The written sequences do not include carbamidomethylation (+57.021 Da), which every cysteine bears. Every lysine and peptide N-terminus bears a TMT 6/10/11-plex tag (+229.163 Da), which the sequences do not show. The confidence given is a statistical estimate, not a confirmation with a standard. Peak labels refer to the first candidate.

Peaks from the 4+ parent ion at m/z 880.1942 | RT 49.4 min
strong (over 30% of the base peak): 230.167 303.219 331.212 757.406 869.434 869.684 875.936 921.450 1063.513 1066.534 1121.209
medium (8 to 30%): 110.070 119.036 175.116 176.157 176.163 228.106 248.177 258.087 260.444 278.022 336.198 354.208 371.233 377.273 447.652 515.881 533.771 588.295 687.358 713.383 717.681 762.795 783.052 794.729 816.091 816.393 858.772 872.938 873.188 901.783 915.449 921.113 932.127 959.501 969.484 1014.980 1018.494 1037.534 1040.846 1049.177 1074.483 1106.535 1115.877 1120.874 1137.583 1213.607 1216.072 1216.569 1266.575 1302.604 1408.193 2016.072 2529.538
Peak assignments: 175.12 -> y1; 371.23 -> y3; 757.41 -> y7; 969.48 -> y9; 1066.53 -> y10; 533.77 -> y10++; 1137.58 -> y11; 2016.07 -> y20; 331.21 -> b1; 588.30 -> b3; 687.36 -> b4; 816.39 -> b5; 1074.48 -> b7; 1014.98 -> b17++; 1063.51 -> b18++; 921.11 -> b24+++; 354.21 -> y3-NH3; 303.22 -> a1; 875.94 -> parent-NH3++++; 230.17 -> intact tag
Match: TPCVEEEQSRGVGVPSSPVRAPPDSPTTPVR, probability 90%
PTMs: only the fixed ones
Formula: C146[13C]4H246N43[15N]O51S
Error: -10.1 ppm
Explained intensity: 44%
Backbone bonds with an ion: 14 of 30
Protein's organism: Mus musculus
Neutral mass: 3516.748 Da

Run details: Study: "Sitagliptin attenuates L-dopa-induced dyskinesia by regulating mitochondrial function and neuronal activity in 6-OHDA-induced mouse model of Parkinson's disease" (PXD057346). Biological source: Mus musculus. Enzymatic digestion was performed using trypsin. Instrument and fragmentation method: Orbitrap Exploris 240, HCD.